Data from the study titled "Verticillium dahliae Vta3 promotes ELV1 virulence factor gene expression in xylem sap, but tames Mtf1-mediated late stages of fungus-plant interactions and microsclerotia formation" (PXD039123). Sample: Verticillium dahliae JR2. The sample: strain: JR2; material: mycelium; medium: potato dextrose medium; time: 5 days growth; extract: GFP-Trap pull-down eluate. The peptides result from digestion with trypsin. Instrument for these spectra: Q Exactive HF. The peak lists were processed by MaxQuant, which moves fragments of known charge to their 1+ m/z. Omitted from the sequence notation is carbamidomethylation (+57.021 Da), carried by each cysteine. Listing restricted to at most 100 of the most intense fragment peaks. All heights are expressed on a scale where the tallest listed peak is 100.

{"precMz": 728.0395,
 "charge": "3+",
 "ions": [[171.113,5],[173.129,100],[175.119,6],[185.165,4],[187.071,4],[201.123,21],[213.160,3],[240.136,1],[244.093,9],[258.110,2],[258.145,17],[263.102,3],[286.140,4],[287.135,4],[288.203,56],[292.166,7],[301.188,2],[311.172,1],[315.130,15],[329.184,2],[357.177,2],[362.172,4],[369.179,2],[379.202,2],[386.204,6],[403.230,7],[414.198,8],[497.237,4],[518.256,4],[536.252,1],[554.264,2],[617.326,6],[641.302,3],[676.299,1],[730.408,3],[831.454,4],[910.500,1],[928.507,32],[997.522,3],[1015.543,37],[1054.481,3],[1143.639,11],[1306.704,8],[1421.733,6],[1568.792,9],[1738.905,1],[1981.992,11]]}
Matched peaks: 171.113 [int. LG], 173.129 [a2], 175.119 [y1], 185.165 [int. LV-CO], 187.071 [int. AD], 201.123 [b2], 213.160 [int. LV], 240.136 [b3-H2O], 244.093 [int. GAD], 258.110 [int. ADA], 258.145 [b3], 263.102 [int. FD], 286.140 [int. DAV], 288.203 [y2], 292.166 [int. YK], 301.188 [a4], 311.172 [b4-H2O], 315.130 [int. GADA], 329.184 [b4], 357.177 [int. LGAD], 362.172 [int. VFD], 386.204 [y3-NH3], 403.230 [y3], 497.237 [b6-H2O], 518.256 [y4], 554.264 [int. FDYK], 617.326 [y5], 730.408 [y6], 831.454 [y7], 910.500 [y8-H2O], 928.507 [y8], 997.522 [y9-H2O], 1015.543 [y9], 1143.639 [y10], 1306.704 [y11], 1421.733 [y12], 1568.792 [y13], 1738.905 [y15], 1981.992 [y18]
Suggested sequence: SLGADAVFDYKSPTLVDDIR [very high]
Molecular formula: C97H152N24O33 | Mass error: +0.6 ppm | Backbone bonds with an ion: 17 of 19 | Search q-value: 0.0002 | Species: Verticillium dahliae | Precursor neutral mass: 2181.097 Da | Order taken from the database: S1-L2, A6-V7